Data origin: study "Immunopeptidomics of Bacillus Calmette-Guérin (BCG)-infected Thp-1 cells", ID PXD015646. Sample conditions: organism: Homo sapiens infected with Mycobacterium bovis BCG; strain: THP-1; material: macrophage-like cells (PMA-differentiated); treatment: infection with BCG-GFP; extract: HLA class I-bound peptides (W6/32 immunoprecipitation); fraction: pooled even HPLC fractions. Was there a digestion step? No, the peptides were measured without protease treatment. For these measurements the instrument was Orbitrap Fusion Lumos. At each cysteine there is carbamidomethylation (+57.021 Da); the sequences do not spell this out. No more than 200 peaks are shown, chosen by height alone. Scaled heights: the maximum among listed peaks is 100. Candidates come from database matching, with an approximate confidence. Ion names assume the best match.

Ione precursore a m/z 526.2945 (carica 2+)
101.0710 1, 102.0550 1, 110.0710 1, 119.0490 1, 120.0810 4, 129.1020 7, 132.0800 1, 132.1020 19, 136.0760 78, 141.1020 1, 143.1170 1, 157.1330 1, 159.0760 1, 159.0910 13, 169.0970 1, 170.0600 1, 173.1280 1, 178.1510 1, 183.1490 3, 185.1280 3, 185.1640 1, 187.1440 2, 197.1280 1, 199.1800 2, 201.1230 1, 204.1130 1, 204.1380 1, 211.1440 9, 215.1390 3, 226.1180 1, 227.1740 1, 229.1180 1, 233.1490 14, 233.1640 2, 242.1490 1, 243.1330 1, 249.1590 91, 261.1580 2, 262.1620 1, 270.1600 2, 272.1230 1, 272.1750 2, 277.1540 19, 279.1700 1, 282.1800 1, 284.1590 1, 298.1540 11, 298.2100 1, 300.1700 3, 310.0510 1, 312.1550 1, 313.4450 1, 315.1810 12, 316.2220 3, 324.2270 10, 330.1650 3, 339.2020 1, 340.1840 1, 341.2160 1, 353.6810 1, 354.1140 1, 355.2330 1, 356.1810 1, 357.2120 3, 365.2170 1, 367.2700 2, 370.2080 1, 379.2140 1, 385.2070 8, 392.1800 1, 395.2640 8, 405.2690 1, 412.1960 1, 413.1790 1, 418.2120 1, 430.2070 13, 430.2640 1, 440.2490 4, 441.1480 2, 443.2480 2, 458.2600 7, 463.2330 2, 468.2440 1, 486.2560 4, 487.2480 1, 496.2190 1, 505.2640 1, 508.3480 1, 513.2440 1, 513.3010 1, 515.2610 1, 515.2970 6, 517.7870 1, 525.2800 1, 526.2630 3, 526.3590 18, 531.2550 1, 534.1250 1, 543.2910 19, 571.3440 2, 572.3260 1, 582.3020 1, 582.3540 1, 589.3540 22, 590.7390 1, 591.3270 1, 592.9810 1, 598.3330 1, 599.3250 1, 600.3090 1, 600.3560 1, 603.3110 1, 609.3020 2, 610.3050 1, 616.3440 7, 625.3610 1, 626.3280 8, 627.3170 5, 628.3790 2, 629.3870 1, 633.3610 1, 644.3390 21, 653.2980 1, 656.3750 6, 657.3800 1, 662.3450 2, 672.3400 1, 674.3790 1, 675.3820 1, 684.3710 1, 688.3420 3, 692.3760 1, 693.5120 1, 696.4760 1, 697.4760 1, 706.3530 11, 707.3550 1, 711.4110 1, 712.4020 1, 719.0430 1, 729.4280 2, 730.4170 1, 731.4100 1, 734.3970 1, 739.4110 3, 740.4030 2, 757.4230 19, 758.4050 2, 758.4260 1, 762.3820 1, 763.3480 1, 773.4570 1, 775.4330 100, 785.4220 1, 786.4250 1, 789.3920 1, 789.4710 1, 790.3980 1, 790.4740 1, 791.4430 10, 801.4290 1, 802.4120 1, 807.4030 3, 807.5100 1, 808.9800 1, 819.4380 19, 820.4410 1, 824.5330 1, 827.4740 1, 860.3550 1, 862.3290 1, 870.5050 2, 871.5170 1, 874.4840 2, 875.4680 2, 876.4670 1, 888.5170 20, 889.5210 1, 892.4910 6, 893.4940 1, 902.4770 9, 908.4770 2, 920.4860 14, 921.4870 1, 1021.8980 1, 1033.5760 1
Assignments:
* 132.1020 = y1
* 233.1490 = y2
* 589.3540 = y5
* 775.4330 = y6
* 888.5170 = y7
* 277.1540 = b2
* 463.2330 = b3
* 591.3270 = b4
* 706.3530 = b5
* 353.6810 = b5++
* 819.4380 = b6
* 920.4860 = b7
* 215.1390 = y2-H2O
* 443.2480 = y4-H2O
* 571.3440 = y5-H2O
* 572.3260 = y5-NH3
* 757.4230 = y6-H2O
* 758.4050 = y6-NH3
* 379.2140 = y6-H2O++
* 870.5050 = y7-H2O
* 688.3420 = b5-H2O
* 801.4290 = b6-H2O
* 802.4120 = b6-NH3
* 902.4770 = b7-H2O
* 249.1590 = a2
* 791.4430 = a6
* 892.4910 = a7
* 201.1230 = internal DL-CO
* 229.1180 = internal DL
* 272.1750 = internal LW-CO
* 300.1700 = internal LW
* 312.1550 = internal DLT-H2O
* 315.1810 = internal WK
* 330.1650 = internal DLT
* 357.2120 = internal KDL
* 430.2070 = internal WKD
* 458.2600 = internal KDLT
* 543.2910 = internal LWKD
* 136.0760 = immonium Y
* 159.0910 = immonium W
* 707.3550 = b5 isotope
* 758.4260 = y6-H2O isotope
* 820.4410 = b6 isotope
* 889.5210 = y7 isotope
* 893.4940 = a7 isotope
* 921.4870 = b7 isotope
Potential peptides: {"YLWKDLTL": "very high"}
Modifications: none; Molecular formula: C52H78N10O13; Precursor mass error: -0.5 ppm; Bonds covered: 7 of 7; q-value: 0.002; Protein: Tryptophan--tRNA ligase, cytoplasmic (WARS1, P23381); Location: 201-208; Order taken from the database: none